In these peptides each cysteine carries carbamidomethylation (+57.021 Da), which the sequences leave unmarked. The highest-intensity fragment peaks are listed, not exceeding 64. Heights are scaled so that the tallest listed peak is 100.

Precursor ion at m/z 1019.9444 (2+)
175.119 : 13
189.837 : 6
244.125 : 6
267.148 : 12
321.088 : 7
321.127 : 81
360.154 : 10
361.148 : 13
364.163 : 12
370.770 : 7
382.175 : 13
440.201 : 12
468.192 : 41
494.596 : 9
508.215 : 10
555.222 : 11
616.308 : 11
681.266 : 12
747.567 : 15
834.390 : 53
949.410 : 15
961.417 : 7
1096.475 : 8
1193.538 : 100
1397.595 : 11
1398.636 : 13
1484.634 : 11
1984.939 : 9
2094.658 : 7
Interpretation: (ac)-MFFSSGFPFDSMGGQQAR (confident, 99%)
Mods: acetylation on the N-terminus; Molecular formula: C91H127N23O27S2; Matched intensity: 77%; Cleavages seen: 10 of 17; Neutral mass: 2037.874 Da; Residues the ladder does not order: M1-F2, G6-F7, S11-M12, G13-A17
Identified fragments:
175.12  y1
616.31  y6
834.39  y8
949.41  y9
1096.48  y10
1193.54  y11
1397.60  y13
1484.63  y14
321.13  b2
468.19  b3
555.22  b4
681.27  b6-18
440.20  a3
360.15  internal PFD
364.16  internal FFS-18
382.18  internal FFS

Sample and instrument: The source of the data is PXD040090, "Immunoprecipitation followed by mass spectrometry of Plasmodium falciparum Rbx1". Species sampled: Plasmodium falciparum 3D7. Interaction partners of the Plasmodium falciparum RING-box protein Rbx1 were identified by Myc-Trap immunoprecipitation from parasites episomally expressing myc-tagged PfRbx1. Wild type D10 parasites processed the same way served as the control, with three experiments each. Experimental condition: genotype: episomal PfRbx1-myc expression; treatment: Myc-Trap immunoprecipitation; extract: anti-Myc immunoprecipitate eluate. The protease used was trypsin. Spectra from Q Exactive HF, fragmentation method HCD.